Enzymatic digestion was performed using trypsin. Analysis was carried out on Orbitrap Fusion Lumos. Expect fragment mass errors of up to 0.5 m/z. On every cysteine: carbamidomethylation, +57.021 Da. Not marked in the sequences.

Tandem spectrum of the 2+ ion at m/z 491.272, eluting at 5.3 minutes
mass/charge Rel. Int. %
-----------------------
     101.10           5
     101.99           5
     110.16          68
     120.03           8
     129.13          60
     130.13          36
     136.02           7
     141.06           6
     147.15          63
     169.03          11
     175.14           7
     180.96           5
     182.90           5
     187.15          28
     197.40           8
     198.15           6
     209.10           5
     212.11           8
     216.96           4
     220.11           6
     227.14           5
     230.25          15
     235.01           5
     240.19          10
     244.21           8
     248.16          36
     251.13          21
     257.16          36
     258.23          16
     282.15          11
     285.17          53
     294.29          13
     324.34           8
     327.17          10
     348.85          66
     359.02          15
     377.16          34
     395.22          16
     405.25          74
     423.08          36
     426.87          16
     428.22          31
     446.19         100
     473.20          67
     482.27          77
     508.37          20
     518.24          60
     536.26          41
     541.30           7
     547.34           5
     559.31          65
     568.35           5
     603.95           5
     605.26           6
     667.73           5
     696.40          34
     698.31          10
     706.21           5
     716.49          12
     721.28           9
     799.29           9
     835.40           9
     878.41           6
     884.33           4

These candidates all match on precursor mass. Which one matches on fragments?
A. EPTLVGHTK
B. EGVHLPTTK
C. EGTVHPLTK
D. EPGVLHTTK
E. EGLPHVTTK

Answer: B

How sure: confident
Ions assigned: 101.99: a1, 110.16: imm(H), 129.13: y1-H2O, 147.15: y1, 169.03: b2-H2O, 187.15: b2, 230.25: y2-H2O, 248.16: y2, 348.85: y6 2+, 395.22: a4, 405.25: b4-H2O, 423.08: b4, 426.87: y8 2+, 446.19: y4, 482.27: p-H2O 2+, 518.24: b5-H2O, 536.26: b5, 541.30: y5-H2O, 559.31: y5, 605.26: a6, 696.40: y6, 716.49: b7-H2O, 835.40: b8